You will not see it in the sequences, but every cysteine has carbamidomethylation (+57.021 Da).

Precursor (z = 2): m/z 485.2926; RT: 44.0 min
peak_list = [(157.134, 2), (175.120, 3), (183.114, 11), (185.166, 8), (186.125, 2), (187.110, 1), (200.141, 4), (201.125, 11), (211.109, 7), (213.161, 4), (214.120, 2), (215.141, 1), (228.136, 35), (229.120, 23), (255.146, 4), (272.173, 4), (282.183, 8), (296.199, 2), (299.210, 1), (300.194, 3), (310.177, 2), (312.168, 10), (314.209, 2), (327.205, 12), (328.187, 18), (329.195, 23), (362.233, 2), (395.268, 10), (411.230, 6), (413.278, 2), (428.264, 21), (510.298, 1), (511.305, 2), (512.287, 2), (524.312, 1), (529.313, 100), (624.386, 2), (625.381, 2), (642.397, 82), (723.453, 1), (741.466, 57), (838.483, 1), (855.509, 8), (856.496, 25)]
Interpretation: LN[Deamidated]VITVGPR
Conf.: almost certain, 99%
Close rivals: n/a
Calculated mass: 968.5655 Da; Matched intensity: 80%; Bond coverage: 8 of 8; Protein: Catalase (CAT, P04040); Protein's organism: Homo sapiens; Measured neutral mass: 968.571 Da; Residues the ladder does not order: none
Peak annotations: 529.313 is y_5 | 642.397 is y_6 | 741.466 is y_7 | 856.496 is y_8 | 229.120 is b_2 | 329.195 is y_3 | 428.264 is y_4 | 328.187 is b_3 | 201.125 is a_2 | 312.168 is y_3-NH3 | 185.166 is internal-VI-CO | 211.109 is b_2-H2O | 213.161 is internal-VI | 255.146 is y_2-NH3 | 272.173 is y_2 | 300.194 is a_3 | 175.120 is y_1 | 624.386 is y_6-H2O | 296.199 is internal-VIT-H2O | 512.287 is y_5-NH3 | 310.177 is b_3-H2O | 362.233 is y_7-H2O^2 | 413.278 is internal-VITV | 314.209 is internal-VIT | 511.305 is y_5-H2O | 524.312 is b_5-H2O | 215.141 is internal-IT | 838.483 is y_8-H2O | 723.453 is y_7-H2O

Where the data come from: The biological material was derived from Homo sapiens. Enzymatic digestion was performed using trypsin. Fragmentation was done with HCD.